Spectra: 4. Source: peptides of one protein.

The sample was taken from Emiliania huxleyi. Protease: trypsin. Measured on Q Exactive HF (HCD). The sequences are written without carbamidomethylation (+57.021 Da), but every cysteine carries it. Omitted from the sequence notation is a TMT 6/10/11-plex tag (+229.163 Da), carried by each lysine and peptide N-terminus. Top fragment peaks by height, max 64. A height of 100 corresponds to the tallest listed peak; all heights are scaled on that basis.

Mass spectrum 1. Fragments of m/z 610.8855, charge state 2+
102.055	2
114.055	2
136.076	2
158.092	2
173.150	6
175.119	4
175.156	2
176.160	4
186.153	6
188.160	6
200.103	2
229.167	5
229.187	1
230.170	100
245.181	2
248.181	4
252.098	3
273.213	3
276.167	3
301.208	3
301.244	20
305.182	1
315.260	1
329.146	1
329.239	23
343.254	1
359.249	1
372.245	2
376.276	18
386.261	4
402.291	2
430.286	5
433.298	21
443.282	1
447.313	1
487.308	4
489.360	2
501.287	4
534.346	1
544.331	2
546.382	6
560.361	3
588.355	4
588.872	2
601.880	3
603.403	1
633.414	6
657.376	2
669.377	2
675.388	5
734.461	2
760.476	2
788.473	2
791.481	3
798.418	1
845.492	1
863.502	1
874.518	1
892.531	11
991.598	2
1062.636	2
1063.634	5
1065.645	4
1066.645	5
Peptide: VTGTSIGK
Confidence: firm, 99%
Peaks accounted for:
102.055	2 "?"
114.055	2 "?"
136.076	2 "?"
158.092	2 "?"
173.150	6 "?"
175.119	4 "?"
175.156	2 "?"
176.160	4 "?"
186.153	6 "?"
188.160	6 "?"
200.103	2 "?"
229.167	5 "?"
229.187	1 "?"
230.170	100 "tag ion"
245.181	2 "?"
248.181	4 "?"
252.098	3 "?"
273.213	3 "?"
276.167	3 "?"
301.208	3 "?"
301.244	20 "a_1"
305.182	1 "?"
315.260	1 "?"
329.146	1 "?"
329.239	23 "b_1"
343.254	1 "?"
359.249	1 "y_1-NH3"
372.245	2 "?"
376.276	18 "y_1"
386.261	4 "?"
402.291	2 "a_2"
430.286	5 "b_2"
433.298	21 "y_2"
443.282	1 "?"
447.313	1 "?"
487.308	4 "b_3"
489.360	2 "?"
501.287	4 "?"
534.346	1 "?"
544.331	2 "?"
546.382	6 "y_3"
560.361	3 "a_4"
588.355	4 "b_4"
588.872	2 "?"
601.880	3 "p-H2O++"
603.403	1 "?"
633.414	6 "y_4"
657.376	2 "b_5-H2O"
669.377	2 "?"
675.388	5 "b_5"
734.461	2 "y_5"
760.476	2 "a_6"
788.473	2 "b_6"
791.481	3 "y_6"
798.418	1 "?"
845.492	1 "b_7"
863.502	1 "?"
874.518	1 "y_7-H2O"
892.531	11 "y_7"
991.598	2 "?"
1062.636	2 "?"
1063.634	5 "?"
1065.645	4 "?"
1066.645	5 "?"

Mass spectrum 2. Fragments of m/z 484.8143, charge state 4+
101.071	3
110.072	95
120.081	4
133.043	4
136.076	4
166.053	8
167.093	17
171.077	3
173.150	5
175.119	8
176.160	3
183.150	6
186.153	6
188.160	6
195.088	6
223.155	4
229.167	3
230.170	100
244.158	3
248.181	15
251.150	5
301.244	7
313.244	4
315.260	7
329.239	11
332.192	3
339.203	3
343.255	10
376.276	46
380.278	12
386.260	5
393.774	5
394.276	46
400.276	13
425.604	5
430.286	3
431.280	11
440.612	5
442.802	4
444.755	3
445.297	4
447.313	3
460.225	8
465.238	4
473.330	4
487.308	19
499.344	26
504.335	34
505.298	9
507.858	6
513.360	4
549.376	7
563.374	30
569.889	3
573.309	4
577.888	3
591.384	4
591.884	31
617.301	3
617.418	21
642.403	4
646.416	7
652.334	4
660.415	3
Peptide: ISKPIQGHLQK
Confidence: firm, 99%
Peaks accounted for:
101.071	3 "imm(Q)"
110.072	95 "imm(H)"
120.081	4 "?"
133.043	4 "?"
136.076	4 "?"
166.053	8 "?"
167.093	17 "GH-CO internal"
171.077	3 "?"
173.150	5 "?"
175.119	8 "?"
176.160	3 "?"
183.150	6 "?"
186.153	6 "?"
188.160	6 "?"
195.088	6 "GH internal"
223.155	4 "HL-CO internal"
229.167	3 "?"
230.170	100 "tag ion"
244.158	3 "y_2-NH3++"
248.181	15 "?"
251.150	5 "HL internal"
301.244	7 "?"
313.244	4 "?"
315.260	7 "a_1"
329.239	11 "?"
332.192	3 "?"
339.203	3 "PIQ internal"
343.255	10 "b_1"
376.276	46 "y_1"
380.278	12 "?"
386.260	5 "?"
393.774	5 "?"
394.276	46 "b_3++"
400.276	13 "?"
425.604	5 "?"
430.286	3 "b_2"
431.280	11 "?"
440.612	5 "b_8+++"
442.802	4 "b_4++"
444.755	3 "?"
445.297	4 "SK internal"
447.313	3 "?"
460.225	8 "?"
465.238	4 "?"
473.330	4 "?"
487.308	19 "y_2-NH3"
499.344	26 "b_5++"
504.335	34 "y_2"
505.298	9 "?"
507.858	6 "?"
513.360	4 "?"
549.376	7 "?"
563.374	30 "b_6++"
569.889	3 "?"
573.309	4 "?"
577.888	3 "?"
591.384	4 "?"
591.884	31 "b_7++"
617.301	3 "?"
617.418	21 "y_3"
642.403	4 "?"
646.416	7 "?"
652.334	4 "?"
660.415	3 "b_8++"

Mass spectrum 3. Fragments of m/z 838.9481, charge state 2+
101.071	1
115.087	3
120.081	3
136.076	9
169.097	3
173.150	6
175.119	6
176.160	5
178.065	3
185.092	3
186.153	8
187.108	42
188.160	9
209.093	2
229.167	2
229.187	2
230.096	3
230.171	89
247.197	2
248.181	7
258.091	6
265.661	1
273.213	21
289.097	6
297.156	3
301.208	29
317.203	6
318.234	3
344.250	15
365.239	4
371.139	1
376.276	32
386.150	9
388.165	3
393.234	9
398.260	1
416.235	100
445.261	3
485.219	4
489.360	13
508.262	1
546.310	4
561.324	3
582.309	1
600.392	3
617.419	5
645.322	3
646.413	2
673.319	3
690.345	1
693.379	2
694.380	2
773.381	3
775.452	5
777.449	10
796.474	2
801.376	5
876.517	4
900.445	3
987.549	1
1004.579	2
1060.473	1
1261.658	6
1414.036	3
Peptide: ADPCQVCQIK
Confidence: firm, 99%
Peaks accounted for:
101.071	1 "imm(Q)"
115.087	3 "?"
120.081	3 "?"
136.076	9 "?"
169.097	3 "?"
173.150	6 "?"
175.119	6 "?"
176.160	5 "?"
178.065	3 "?"
185.092	3 "?"
186.153	8 "?"
187.108	42 "?"
188.160	9 "?"
209.093	2 "?"
229.167	2 "?"
229.187	2 "?"
230.096	3 "PC-CO internal"
230.171	89 "tag ion"
247.197	2 "?"
248.181	7 "?"
258.091	6 "PC internal"
265.661	1 "?"
273.213	21 "a_1"
289.097	6 "CQ internal"
297.156	3 "?"
301.208	29 "b_1"
317.203	6 "?"
318.234	3 "?"
344.250	15 "?"
365.239	4 "?"
371.139	1 "?"
376.276	32 "y_1"
386.150	9 "PCQ internal"
388.165	3 "CQV internal"
393.234	9 "?"
398.260	1 "?"
416.235	100 "b_2"
445.261	3 "?"
485.219	4 "PCQV internal"
489.360	13 "y_2"
508.262	1 "?"
546.310	4 "?"
561.324	3 "?"
582.309	1 "?"
600.392	3 "y_3-NH3"
617.419	5 "y_3"
645.322	3 "a_4"
646.413	2 "?"
673.319	3 "b_4"
690.345	1 "?"
693.379	2 "?"
694.380	2 "?"
773.381	3 "a_5"
775.452	5 "?"
777.449	10 "y_4"
796.474	2 "?"
801.376	5 "b_5"
876.517	4 "y_5"
900.445	3 "b_6"
987.549	1 "y_6-NH3"
1004.579	2 "y_6"
1060.473	1 "b_7"
1261.658	6 "y_8"
1414.036	3 "?"

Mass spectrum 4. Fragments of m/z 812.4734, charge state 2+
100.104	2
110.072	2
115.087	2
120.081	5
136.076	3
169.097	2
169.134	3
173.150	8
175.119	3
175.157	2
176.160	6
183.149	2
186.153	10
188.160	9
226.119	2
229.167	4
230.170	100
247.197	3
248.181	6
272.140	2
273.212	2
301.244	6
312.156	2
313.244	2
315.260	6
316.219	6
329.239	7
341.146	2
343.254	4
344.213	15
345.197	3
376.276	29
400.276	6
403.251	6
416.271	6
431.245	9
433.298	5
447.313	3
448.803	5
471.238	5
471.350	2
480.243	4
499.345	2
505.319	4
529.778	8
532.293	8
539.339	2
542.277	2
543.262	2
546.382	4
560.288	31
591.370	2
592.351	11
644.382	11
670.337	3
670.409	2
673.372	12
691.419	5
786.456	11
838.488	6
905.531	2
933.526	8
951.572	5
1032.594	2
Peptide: NSEILFVSEK
Confidence: firm, 99%
Peaks accounted for:
100.104	2 "?"
110.072	2 "?"
115.087	2 "?"
120.081	5 "imm(F)"
136.076	3 "?"
169.097	2 "?"
169.134	3 "?"
173.150	8 "?"
175.119	3 "?"
175.157	2 "?"
176.160	6 "?"
183.149	2 "?"
186.153	10 "?"
188.160	9 "?"
226.119	2 "?"
229.167	4 "?"
230.170	100 "tag ion"
247.197	3 "?"
248.181	6 "?"
272.140	2 "?"
273.212	2 "?"
301.244	6 "?"
312.156	2 "?"
313.244	2 "?"
315.260	6 "?"
316.219	6 "a_1"
329.239	7 "?"
341.146	2 "?"
343.254	4 "?"
344.213	15 "b_1"
345.197	3 "?"
376.276	29 "y_1"
400.276	6 "?"
403.251	6 "a_2"
416.271	6 "?"
431.245	9 "b_2"
433.298	5 "?"
447.313	3 "?"
448.803	5 "?"
471.238	5 "?"
471.350	2 "?"
480.243	4 "?"
499.345	2 "?"
505.319	4 "y_2"
529.778	8 "?"
532.293	8 "a_3"
539.339	2 "?"
542.277	2 "b_3-H2O"
543.262	2 "b_3-NH3"
546.382	4 "?"
560.288	31 "b_3"
591.370	2 "?"
592.351	11 "y_3"
644.382	11 "?"
670.337	3 "?"
670.409	2 "?"
673.372	12 "b_4"
691.419	5 "y_4"
786.456	11 "b_5"
838.488	6 "y_5"
905.531	2 "a_6"
933.526	8 "b_6"
951.572	5 "y_6"
1032.594	2 "b_7"

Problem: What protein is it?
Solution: Large ribosomal subunit protein uL3c (rpl3, Q4G364).

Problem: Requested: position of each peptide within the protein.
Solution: ADPCQVCQIK (30-39), ISKPIQGHLQK (61-71), VTGTSIGK (110-117), NSEILFVSEK (174-183).

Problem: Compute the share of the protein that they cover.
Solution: They account for 39 of the protein's 207 residues (19%).